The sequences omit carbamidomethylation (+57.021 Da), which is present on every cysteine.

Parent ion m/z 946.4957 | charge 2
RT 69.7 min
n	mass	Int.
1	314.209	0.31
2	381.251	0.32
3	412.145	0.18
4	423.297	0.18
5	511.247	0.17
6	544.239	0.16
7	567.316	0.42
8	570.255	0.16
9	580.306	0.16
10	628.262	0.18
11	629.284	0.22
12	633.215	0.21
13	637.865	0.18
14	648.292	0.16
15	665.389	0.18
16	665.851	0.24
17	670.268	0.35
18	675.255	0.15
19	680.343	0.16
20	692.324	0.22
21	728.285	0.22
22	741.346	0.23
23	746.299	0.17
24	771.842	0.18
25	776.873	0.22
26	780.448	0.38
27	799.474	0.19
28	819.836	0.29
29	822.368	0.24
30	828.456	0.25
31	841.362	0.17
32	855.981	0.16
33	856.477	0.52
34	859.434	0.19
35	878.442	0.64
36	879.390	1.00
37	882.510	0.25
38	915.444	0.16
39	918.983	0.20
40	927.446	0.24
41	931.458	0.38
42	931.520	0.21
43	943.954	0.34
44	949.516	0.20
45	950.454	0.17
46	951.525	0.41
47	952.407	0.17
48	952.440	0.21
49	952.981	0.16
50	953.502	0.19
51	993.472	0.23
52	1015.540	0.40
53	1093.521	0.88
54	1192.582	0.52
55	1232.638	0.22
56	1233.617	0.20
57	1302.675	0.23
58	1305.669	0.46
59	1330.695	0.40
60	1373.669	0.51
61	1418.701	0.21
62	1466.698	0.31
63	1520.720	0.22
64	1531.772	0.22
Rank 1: SLLICLVTLGEMESAQK [high]
Precursor mass error: -1.4 ppm
Share of listed intensity explained: 24%
Bonds covered: 7 of 16
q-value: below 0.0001
Residues whose order the peaks leave open: S1-L3, I4-C5, T8-L9, E11-M12, E13-K17
Identified fragments: 879.390 = y(8)+, 1093.521 = y(10)+, 1192.582 = y(11)+, 1305.669 = y(12)+, 1330.695 = b(12)+, 314.209 = b(3)+, 882.510 = b(8)-H2O+, 822.368 = y(7)+, 799.474 = b(7)+

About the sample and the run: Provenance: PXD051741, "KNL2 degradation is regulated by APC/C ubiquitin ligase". Origin (species): Arabidopsis thaliana. Sample conditions: extract: IgG bead affinity purification, in-gel tryptic digest. Cleaved with trypsin. Spectra from maXis.